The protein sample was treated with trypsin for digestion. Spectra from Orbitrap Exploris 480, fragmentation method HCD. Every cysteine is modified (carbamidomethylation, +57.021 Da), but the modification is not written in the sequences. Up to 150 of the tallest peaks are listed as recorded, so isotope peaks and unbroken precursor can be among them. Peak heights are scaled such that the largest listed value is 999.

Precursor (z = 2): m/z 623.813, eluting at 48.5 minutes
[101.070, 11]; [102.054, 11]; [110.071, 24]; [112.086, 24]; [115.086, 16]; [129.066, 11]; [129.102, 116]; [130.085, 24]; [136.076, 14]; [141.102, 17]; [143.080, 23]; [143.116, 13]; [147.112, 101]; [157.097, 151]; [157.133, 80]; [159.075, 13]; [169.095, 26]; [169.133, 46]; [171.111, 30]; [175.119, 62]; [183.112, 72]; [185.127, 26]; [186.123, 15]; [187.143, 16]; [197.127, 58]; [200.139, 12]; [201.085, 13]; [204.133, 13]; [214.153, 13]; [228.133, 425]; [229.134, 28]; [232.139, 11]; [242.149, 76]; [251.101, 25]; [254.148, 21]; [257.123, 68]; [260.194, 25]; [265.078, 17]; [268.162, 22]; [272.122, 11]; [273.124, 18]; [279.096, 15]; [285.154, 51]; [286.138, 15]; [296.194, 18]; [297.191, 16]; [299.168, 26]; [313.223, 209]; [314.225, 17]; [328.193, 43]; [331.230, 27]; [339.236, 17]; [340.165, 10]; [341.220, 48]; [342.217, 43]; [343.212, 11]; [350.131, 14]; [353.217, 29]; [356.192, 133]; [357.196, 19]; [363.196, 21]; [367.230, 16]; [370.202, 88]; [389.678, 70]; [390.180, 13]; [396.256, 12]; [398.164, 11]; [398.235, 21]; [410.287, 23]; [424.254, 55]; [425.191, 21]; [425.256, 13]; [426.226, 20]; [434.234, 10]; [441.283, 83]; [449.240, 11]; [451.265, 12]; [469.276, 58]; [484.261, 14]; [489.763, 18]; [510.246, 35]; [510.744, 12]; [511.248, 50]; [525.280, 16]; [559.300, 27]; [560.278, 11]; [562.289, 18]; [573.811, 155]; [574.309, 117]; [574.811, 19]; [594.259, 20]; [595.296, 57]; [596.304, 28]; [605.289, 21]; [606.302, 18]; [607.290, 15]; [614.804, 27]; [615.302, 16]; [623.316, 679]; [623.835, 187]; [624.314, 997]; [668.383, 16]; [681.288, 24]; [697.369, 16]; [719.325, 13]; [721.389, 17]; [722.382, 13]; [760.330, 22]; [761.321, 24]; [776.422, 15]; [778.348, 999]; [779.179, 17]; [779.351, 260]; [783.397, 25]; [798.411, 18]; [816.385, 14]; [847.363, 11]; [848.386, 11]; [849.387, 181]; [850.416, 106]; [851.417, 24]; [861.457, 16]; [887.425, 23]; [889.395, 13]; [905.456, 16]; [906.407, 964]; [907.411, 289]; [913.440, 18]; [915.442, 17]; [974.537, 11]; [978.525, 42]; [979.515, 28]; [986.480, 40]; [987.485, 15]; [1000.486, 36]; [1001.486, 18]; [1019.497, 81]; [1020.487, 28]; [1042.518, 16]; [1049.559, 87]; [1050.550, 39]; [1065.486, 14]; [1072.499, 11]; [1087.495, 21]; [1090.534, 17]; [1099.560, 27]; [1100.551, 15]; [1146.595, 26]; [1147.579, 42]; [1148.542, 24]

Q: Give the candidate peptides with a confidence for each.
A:
- VGAIGAPSCATSR (confident, 99%)

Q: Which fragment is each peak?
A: 778.348 y7, 906.407 y9, 228.133 b3, 907.411 y9 13C, 779.351 y7 13C, 313.223 a4, 849.387 y8, 157.097 b2, 129.102 a2, 441.283 a6, 1019.497 y10, 157.133 internal AI-28, 242.149 internal GAI, 389.678 y7^2, 175.119 y1, 469.276 b6, 341.220 b4, 510.246 y10^2, 171.111 internal IG, 614.804 prec-18^2, 185.127 internal AI, 169.095 internal AP, 299.168 internal GAIG, 112.086 imm(R-17), 681.288 y6, 761.321 y7-17, 760.330 y7-18, 398.235 b5, 425.191 y8^2, 363.196 y3, 594.259 y5, 314.225 a4 13C, 141.102 internal AP-28, 1090.534 y11, 615.302 prec-18^2 13C, 390.180 y7^2 13C, 143.116 internal IG-28, 889.395 y9-17, 200.139 a3, 451.265 b6-18, 510.744 y10^2 13C, 1072.499 b12, 101.070 internal GA-28, 129.066 internal GA, 434.234 y4
Looks chimeric with: VPAKEQFDAIK/2 at m/z 623.35, with 147.112 y1, 197.127 b2, 260.194 y2, 268.162 b3, 331.230 y3, 721.389 y6, 978.525 y8, 1049.559 y9